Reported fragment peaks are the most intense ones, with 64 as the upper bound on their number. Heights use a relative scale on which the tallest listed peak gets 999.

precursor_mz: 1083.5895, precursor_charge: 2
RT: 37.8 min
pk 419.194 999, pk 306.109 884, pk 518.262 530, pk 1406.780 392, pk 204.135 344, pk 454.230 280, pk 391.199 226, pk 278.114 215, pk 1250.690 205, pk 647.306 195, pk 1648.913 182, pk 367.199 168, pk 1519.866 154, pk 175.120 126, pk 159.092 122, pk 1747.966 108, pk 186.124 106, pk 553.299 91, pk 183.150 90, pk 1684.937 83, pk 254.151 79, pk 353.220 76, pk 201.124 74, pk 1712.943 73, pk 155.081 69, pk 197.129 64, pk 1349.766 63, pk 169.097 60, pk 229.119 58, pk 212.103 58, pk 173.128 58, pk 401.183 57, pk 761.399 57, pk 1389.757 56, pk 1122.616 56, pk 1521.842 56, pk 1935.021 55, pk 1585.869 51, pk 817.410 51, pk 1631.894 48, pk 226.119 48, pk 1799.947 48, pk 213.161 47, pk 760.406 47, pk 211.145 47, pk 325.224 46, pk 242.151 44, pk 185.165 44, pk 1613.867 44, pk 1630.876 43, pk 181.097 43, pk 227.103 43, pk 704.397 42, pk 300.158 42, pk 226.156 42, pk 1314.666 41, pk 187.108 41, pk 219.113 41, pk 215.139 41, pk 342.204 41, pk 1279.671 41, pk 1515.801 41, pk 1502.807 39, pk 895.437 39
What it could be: {"[Formyl]-NYLVELGVGANRLSVVSYGK": "90%"}
Elemental formula: C97H156N26O30 | Calculated monoisotopic mass: 2165.1481 Da | Cleavages seen: 11 of 19 | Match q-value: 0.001 | Protein: Peptidoglycan-associated protein (pal, A0A0K2GHI3) | Protein positions: 200-219 | Organism: Nitrospira moscoviensis | Observed mass: 2165.164 Da | Residues the ladder does not order: N1-Y2, G9-V15, G19-K20
What each peak is: int. LS-CO 173.128 | int. LV-CO 185.165 | y2-H2O 186.124 | y2-NH3 187.108 | int. LS 201.124 | y2 204.135 | int. LV 213.161 | int. VE 229.119 | a2 278.114 | int. ELG 300.158 | b2 306.109 | int. LVE 342.204 | y3 367.199 | a3 391.199 | b3-H2O 401.183 | b3 419.194 | y4 454.230 | b4 518.262 | y5 553.299 | b5 647.306 | b7 817.410 | y12 1250.690 | y13 1349.766 | y14-NH3 1389.757 | y14 1406.780 | y15 1519.866 | a15 1585.869 | b15 1613.867 | y16-NH3 1631.894 | y16 1648.913 | a16 1684.937 | b16 1712.943 | y17 1747.966

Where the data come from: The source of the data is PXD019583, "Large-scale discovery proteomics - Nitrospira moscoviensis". The biological source of the sample is Nitrospira moscoviensis. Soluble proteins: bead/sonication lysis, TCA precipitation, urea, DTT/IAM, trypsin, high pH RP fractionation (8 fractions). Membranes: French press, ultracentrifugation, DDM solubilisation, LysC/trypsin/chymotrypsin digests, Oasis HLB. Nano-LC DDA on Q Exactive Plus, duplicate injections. The sample: strain: M-1; genome: NZ_CP011801.1; material: cells; medium: NOB mineral salts medium with nitrite; setting: membrane bioreactor, steady state; extract: membrane protein fraction (DDM solubilised). The digestion used trypsin.